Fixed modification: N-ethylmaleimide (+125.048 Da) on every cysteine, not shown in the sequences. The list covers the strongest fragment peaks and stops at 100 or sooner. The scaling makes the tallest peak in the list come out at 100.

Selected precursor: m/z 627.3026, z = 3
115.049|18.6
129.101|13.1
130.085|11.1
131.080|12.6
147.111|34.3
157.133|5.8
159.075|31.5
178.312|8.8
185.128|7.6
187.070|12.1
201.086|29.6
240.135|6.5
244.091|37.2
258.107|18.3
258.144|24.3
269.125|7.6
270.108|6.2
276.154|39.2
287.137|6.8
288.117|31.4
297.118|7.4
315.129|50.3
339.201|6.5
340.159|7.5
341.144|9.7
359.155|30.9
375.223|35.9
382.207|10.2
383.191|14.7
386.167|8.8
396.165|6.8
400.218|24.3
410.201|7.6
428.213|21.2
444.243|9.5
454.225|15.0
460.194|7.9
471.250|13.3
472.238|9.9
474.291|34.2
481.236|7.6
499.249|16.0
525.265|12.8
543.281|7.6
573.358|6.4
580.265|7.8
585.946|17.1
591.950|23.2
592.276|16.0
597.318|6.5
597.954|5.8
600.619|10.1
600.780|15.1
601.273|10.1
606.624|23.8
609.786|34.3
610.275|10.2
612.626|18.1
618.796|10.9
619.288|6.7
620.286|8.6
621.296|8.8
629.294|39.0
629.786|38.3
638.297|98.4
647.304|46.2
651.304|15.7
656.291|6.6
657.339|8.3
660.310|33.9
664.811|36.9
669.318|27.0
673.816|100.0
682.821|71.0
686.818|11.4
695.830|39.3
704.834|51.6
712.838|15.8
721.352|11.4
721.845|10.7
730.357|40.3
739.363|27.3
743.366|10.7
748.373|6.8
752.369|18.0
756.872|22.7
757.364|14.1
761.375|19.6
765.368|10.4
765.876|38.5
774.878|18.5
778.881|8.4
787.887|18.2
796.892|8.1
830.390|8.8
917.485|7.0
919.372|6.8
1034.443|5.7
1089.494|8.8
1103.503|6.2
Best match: TGEALAGPGGQGGETVVVEK, carrying an aluminium ion in place of three protons (+23.958 Da) at an undetermined site
Estimated probability: 0.90
Measured neutral mass: 1878.886 Da
Peak identities: y15^2+ (704.83), y15-18^2+ (695.83), y2 (276.15), y3 (375.22), y1 (147.11), y4 (474.29), y14-18^2+ (660.31), b2 (159.08), b3 (288.12), b4 (359.16), y14^2+ (669.32), y2-18 (258.14), y16^2+ (761.38), int GEA (258.11), y17-18^2+ (787.89), y16-18^2+ (752.37), y12^2+ (592.28), b5-18 (454.23), y1-18 (129.10), b6-18 (525.27), a2 (131.08), y1-17 (130.09), b5 (472.24), b4-18 (341.14), a5 (444.24), precursor-18^3+ (621.30), y17^2+ (796.89), b6 (543.28), int GPGG (269.13), int PGGQ (340.16), int LAGP (339.20), y5 (573.36), b3-18 (270.11)

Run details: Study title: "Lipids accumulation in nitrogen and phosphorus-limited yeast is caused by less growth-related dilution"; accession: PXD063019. Species in the dataset: Yarrowia lipolytica and Rhodotorula toruloides. Cleavage enzyme: trypsin. Fragmentation: HCD.